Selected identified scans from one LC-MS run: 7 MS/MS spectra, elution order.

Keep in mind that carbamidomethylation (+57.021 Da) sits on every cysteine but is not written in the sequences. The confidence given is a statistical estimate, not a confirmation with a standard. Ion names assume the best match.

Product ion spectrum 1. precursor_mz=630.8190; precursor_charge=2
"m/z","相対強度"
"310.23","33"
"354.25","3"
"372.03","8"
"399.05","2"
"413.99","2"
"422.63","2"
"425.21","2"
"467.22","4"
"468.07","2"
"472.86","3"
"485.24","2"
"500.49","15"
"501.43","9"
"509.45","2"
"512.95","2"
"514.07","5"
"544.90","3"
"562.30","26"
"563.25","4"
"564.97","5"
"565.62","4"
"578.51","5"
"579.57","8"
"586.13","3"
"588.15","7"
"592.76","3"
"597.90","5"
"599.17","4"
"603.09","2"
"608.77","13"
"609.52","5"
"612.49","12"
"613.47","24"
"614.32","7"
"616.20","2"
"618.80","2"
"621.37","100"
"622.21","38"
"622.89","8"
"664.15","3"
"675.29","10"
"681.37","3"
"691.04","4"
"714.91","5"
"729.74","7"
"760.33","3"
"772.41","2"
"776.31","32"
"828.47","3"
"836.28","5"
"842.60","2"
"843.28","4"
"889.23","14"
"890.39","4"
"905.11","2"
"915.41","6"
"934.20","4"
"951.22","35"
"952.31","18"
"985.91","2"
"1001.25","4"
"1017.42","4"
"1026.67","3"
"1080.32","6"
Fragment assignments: 310.23 -> y2 | 425.21 -> y3 | 562.30 -> y4 | 675.29 -> y5 | 776.31 -> y6 | 889.23 -> y7 | 1017.42 -> y8 | 372.03 -> b3 | 485.24 -> b4 | 586.13 -> b5 | 836.28 -> b7 | 951.22 -> b8 | 1080.32 -> b9 | 467.22 -> b4-18 | 681.37 -> b6-18 | 621.37 -> parent-18^2+ | 563.25 -> y4 iso1 | 890.39 -> y7 iso1 | 952.31 -> b8 iso1
Best candidate: NEQLTLHDER[+6.0201], secure
Source protein: Protein LTV1 homolog (Ltv1, Q6NSQ7) | Residues: 248-257 | Measured neutral mass: 1259.623 Da

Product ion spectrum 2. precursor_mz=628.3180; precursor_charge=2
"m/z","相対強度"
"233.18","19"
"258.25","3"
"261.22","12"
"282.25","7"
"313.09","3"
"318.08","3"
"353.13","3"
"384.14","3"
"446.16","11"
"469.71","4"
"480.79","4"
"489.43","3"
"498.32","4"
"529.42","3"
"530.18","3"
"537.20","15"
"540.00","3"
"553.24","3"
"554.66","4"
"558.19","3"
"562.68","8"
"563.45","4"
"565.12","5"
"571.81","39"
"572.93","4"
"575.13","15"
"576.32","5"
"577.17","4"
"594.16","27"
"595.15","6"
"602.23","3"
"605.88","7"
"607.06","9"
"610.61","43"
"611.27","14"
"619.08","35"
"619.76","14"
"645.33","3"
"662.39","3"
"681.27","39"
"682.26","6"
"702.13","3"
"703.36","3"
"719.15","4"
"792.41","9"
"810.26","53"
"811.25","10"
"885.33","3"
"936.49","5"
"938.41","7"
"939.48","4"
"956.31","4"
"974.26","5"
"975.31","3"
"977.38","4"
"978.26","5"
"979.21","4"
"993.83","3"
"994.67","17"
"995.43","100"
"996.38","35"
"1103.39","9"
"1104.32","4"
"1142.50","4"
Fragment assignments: 353.13 -> y3 | 537.20 -> y5 | 594.16 -> y6 | 681.27 -> y7 | 810.26 -> y8 | 938.41 -> y9 | 469.71 -> y9^2+ | 995.43 -> y10 | 1142.50 -> y11 | 571.81 -> y11^2+ | 261.22 -> b2 | 318.08 -> b3 | 446.16 -> b4 | 575.13 -> b5 | 662.39 -> b6 | 719.15 -> b7 | 974.26 -> b10 | 1103.39 -> b11 | 977.38 -> y10-18 | 562.68 -> y11-18^2+ | 558.19 -> b5-17 | 702.13 -> b7-17 | 885.33 -> b9-18 | 956.31 -> b10-18 | 233.18 -> a2 | 619.08 -> parent-18^2+ | 595.15 -> y6 iso1 | 682.26 -> y7 iso1 | 811.25 -> y8 iso1 | 939.48 -> y9 iso1 | 975.31 -> b10 iso1 | 996.38 -> y10 iso1 | 1104.32 -> b11 iso1
Best candidate: LFGQESGPSAEK[+6.0201], secure
Source protein: FUN14 domain-containing protein 2 (Fundc2, Q9D6K8) | Residues: 31-42 | Measured neutral mass: 1254.621 Da

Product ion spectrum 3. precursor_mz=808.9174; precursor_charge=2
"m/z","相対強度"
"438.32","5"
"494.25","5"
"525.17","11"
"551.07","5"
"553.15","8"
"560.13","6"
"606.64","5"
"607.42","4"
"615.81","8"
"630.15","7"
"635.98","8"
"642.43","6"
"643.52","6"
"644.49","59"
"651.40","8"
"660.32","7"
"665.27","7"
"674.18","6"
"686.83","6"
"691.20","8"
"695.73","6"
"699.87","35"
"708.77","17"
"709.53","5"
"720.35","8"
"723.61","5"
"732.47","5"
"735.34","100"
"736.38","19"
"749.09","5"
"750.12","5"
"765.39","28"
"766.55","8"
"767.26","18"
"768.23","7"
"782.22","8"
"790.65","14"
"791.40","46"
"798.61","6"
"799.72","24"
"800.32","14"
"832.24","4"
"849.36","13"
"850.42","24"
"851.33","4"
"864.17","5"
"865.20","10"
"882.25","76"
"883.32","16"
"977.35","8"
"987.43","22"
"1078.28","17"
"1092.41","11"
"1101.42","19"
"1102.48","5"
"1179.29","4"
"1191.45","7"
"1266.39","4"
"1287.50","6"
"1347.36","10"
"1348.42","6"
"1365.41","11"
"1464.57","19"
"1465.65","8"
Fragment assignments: 438.32 -> y4 | 525.17 -> y5 | 735.34 -> y7 | 850.42 -> y8 | 987.43 -> y9 | 494.25 -> y9^2+ | 1101.42 -> y10 | 615.81 -> y11^2+ | 1287.50 -> y12 | 644.49 -> y12^2+ | 708.77 -> y13^2+ | 765.39 -> y14^2+ | 630.15 -> b6 | 767.26 -> b7 | 882.25 -> b8 | 1092.41 -> b10 | 1179.29 -> b11 | 1266.39 -> b12 | 1365.41 -> b13 | 1464.57 -> b14 | 699.87 -> y13-18^2+ | 750.12 -> b7-17 | 864.17 -> b8-18 | 865.20 -> b8-17 | 799.72 -> parent-18^2+ | 736.38 -> y7 iso1 | 768.23 -> b7 iso1 | 851.33 -> y8 iso1 | 883.32 -> b8 iso1 | 1102.48 -> y10 iso1 | 1465.65 -> b14 iso1
Best candidate: SLEGENHDPLSSVVK[+6.0201], secure
Source protein: Nestin (Nes, Q6P5H2) | Residues: 977-991 | Measured neutral mass: 1615.820 Da

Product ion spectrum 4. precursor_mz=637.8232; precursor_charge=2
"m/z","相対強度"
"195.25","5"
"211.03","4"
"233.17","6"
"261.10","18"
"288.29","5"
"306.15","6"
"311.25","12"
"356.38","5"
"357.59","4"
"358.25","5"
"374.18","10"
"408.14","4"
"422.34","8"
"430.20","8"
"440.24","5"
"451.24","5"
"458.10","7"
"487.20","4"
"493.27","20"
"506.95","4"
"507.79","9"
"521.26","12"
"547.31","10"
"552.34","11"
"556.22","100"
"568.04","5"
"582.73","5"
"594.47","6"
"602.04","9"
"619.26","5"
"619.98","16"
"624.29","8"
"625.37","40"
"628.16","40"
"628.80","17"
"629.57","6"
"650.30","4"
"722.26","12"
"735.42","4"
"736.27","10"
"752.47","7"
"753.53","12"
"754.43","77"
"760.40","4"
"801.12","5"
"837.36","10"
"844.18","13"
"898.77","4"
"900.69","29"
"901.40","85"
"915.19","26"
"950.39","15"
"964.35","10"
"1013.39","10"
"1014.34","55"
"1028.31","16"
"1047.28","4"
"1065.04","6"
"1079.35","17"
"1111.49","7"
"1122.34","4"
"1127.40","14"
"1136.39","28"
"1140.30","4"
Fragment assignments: 311.25 -> y3 | 440.24 -> y4 | 625.37 -> y6 | 754.43 -> y7 | 901.40 -> y8 | 451.24 -> y8^2+ | 1014.34 -> y9 | 507.79 -> y9^2+ | 1111.49 -> y10 | 556.22 -> y10^2+ | 261.10 -> b2 | 374.18 -> b3 | 521.26 -> b4 | 650.30 -> b5 | 964.35 -> b8 | 1122.34 -> b10 | 422.34 -> y4-18 | 736.27 -> y7-18 | 547.31 -> y10-18^2+ | 356.38 -> b3-18 | 233.17 -> a2 | 493.27 -> a4 | 628.80 -> parent-18^2+
Best candidate: YPLFEGQETGK[+6.0201], secure
Source protein: Glycine--tRNA ligase (Gars1, Q9CZD3) | Residues: 713-723 | Measured neutral mass: 1273.632 Da

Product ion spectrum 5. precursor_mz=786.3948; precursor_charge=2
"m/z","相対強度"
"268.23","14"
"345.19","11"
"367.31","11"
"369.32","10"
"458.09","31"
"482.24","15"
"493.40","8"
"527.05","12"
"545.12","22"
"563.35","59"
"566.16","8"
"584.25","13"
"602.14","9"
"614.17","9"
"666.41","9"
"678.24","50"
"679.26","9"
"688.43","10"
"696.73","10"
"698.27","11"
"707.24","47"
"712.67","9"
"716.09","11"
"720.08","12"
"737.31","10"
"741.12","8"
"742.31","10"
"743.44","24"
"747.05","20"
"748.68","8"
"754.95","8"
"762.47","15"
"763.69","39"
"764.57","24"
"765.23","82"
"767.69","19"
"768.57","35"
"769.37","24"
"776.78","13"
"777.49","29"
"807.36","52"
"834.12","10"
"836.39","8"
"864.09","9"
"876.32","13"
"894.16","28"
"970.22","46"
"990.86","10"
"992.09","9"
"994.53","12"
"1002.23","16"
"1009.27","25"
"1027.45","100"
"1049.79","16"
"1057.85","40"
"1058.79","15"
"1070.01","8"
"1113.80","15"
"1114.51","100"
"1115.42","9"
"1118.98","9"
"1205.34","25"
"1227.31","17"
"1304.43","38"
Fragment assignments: 268.23 -> y2 | 367.31 -> y3 | 563.35 -> y5 | 678.24 -> y6 | 807.36 -> y7 | 970.22 -> y8 | 1027.45 -> y9 | 1114.51 -> y10 | 1227.31 -> y11 | 614.17 -> y11^2+ | 707.24 -> y12^2+ | 345.19 -> b3 | 458.09 -> b4 | 545.12 -> b5 | 602.14 -> b6 | 765.23 -> b7 | 894.16 -> b8 | 1009.27 -> b9 | 1205.34 -> b11 | 1304.43 -> b12 | 527.05 -> b5-18 | 584.25 -> b6-18 | 876.32 -> b8-18 | 777.49 -> parent-18^2+ | 679.26 -> y6 iso1 | 1115.42 -> y10 iso1
Best candidate: SAWLSGYEDPVVSR[+6.0201], secure
Source protein: Prolyl 4-hydroxylase subunit alpha-1 (P4ha1, Q60715) | Residues: 383-396 | Measured neutral mass: 1570.775 Da

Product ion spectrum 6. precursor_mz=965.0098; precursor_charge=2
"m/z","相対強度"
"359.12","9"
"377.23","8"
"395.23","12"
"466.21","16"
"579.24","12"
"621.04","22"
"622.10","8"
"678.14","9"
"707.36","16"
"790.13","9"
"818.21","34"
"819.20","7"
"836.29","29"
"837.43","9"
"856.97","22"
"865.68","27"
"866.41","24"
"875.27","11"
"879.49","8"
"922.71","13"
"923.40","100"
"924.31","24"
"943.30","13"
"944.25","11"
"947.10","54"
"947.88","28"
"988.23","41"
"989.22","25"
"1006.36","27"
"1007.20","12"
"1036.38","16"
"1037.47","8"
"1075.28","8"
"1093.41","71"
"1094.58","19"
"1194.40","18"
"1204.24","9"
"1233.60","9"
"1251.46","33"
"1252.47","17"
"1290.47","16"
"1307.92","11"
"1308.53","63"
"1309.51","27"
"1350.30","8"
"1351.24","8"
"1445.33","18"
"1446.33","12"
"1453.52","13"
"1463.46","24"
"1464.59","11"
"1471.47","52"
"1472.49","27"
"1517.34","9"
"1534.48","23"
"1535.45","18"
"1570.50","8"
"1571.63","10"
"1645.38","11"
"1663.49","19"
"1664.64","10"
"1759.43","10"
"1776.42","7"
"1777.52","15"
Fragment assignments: 395.23 -> y3 | 466.21 -> y4 | 579.24 -> y5 | 707.36 -> y6 | 923.40 -> y8 | 1036.38 -> y9 | 1093.41 -> y10 | 1194.40 -> y11 | 1251.46 -> y12 | 1308.53 -> y13 | 1471.47 -> y14 | 1570.50 -> y15 | 865.68 -> y16^2+ | 359.12 -> b3 | 621.04 -> b5 | 678.14 -> b6 | 1006.36 -> b10 | 1350.30 -> b13 | 1463.46 -> b14 | 1534.48 -> b15 | 1663.49 -> b16 | 1776.42 -> b17 | 377.23 -> y3-18 | 1290.47 -> y13-18 | 1453.52 -> y14-18 | 818.21 -> b8-18 | 875.27 -> b9-18 | 988.23 -> b10-18 | 1075.28 -> b11-18 | 1204.24 -> b12-18 | 836.29 -> y7 or b8 | 622.10 -> b5 iso1 | 924.31 -> y8 iso1 | 989.22 -> b10-18 iso1 | 1007.20 -> b10 iso1 | 1037.47 -> y9 iso1 | 1094.58 -> y10 iso1 | 1252.47 -> y12 iso1 | 1309.51 -> y13 iso1 | 1464.59 -> b14 iso1 | 1472.49 -> y14 iso1 | 1535.45 -> b15 iso1 | 1664.64 -> b16 iso1
Best candidate: VVCVYGGTGISEQIAELK[+6.0201], secure
Source protein: Probable ATP-dependent RNA helicase DDX46 (Ddx46, Q569Z5) | Residues: 476-493 | Measured neutral mass: 1928.005 Da

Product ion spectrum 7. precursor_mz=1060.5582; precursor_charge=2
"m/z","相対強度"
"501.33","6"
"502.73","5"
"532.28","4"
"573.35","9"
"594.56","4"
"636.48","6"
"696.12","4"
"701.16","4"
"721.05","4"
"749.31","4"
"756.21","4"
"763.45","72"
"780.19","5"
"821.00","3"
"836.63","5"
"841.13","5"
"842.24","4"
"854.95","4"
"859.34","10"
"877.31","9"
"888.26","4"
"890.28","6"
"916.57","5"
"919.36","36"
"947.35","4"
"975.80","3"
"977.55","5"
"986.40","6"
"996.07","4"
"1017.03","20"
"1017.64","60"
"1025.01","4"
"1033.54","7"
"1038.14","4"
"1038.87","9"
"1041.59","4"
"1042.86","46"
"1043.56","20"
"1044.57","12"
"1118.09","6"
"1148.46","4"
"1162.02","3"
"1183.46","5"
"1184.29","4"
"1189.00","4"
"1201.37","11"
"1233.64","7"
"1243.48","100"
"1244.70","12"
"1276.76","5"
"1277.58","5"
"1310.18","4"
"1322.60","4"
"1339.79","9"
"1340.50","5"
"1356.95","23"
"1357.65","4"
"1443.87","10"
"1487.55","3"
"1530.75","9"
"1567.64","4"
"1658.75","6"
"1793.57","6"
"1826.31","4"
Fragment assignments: 763.45 -> y6 | 919.36 -> y8 | 1243.48 -> y12 | 1443.87 -> y14 | 1530.75 -> y15 | 1658.75 -> y17 | 877.31 -> b9 | 1201.37 -> b13 | 1357.65 -> b15 | 573.35 -> b6-17 | 859.34 -> b9-18 | 1183.46 -> b13-18 | 1340.50 -> b15-17 | 1339.79 -> y13-17 or b15-18 | 1184.29 -> b13-18 iso1
Best candidate: QSVFGASSLPAGVGVPEQLDR[+6.0201], probable
Source protein: Inositol 1,4,5-trisphosphate-gated calcium channel ITPR3 (Itpr3, P70227) | Residues: 933-953 | Measured neutral mass: 2119.102 Da

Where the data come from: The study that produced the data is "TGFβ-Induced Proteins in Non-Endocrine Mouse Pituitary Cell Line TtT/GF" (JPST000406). The sample was taken from Mus musculus. Recorded for this sample: strain: TtT/GF; material: cultured cells; silac mix: vehicle (light) and TGFβ (heavy); fraction: fraction 4. Proteins were digested with trypsin. Instrument | LTQ Orbitrap. Low-resolution MS/MS; allow 0.5 m/z on fragment masses.